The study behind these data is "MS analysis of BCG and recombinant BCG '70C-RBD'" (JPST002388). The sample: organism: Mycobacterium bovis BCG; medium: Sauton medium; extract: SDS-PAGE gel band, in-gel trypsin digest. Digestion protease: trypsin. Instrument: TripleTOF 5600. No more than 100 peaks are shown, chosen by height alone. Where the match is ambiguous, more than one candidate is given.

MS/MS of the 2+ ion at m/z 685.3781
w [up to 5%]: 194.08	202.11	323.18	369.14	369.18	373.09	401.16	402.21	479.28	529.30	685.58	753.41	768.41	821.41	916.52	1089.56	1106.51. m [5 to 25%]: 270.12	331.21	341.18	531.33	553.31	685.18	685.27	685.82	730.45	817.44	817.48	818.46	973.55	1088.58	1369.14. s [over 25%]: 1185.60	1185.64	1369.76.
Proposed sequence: ALPDGVSQATVGVR (0.99)
Measured neutral mass: 1368.742 Da
Matched peaks: y12 1185.60, y10 973.55, y8 817.44, y11 1088.58, y5 531.33, y3 331.21, internal PDGV 369.18, b9-H2O 821.41, y9 916.52